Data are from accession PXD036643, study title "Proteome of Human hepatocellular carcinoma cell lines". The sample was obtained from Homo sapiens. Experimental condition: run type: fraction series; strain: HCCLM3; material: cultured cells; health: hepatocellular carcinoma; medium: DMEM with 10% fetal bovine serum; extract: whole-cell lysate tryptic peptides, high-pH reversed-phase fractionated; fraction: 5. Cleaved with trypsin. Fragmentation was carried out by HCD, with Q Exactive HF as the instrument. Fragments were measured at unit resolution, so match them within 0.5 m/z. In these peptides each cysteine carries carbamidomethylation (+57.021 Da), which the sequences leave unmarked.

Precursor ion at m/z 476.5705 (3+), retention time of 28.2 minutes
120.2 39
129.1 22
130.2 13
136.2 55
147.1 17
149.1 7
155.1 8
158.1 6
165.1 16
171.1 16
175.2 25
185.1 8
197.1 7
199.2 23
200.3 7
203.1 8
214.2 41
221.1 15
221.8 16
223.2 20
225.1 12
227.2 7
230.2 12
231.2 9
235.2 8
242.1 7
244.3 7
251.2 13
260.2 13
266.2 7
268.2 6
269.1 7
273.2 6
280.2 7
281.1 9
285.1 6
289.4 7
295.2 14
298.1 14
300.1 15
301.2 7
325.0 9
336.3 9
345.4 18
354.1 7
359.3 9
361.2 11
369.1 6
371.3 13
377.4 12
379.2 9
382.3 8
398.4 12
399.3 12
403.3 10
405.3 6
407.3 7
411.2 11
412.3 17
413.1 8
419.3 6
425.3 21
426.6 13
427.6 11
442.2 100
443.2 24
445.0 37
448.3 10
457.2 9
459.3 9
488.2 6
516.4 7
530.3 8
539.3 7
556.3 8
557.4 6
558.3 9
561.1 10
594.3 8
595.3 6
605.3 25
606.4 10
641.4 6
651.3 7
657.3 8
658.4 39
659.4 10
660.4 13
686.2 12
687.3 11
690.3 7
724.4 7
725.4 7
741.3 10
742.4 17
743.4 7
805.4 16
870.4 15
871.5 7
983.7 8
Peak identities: 147.1 [y1 +K], 260.2 [y2 +L], 445.0 [y4 +QG], 558.3 [y5 +L], 214.2 [b4^2+], 741.3 [b6 +YE(na)], 371.3 [b6^2+], 870.4 [b7 +E], 556.3 [b9^2+ +LQ], 641.4 [b11^2+ +GL], 129.1 [y1-H2O], 199.2 [b2-H2O], 136.2 [immonium Y], 871.5 [b7 isotope]
ID: DTLPYEELQGLK + a sodium ion in place of a proton (+21.982 Da) (site open) (prob. 0.85); else none of these (prob. 0.15)
From protein: Serine/threonine-protein kinase Nek9 (NEK9, Q8TD19)
Protein positions: 841-852
Taxon: Homo sapiens
Neutral mass: 1426.690 Da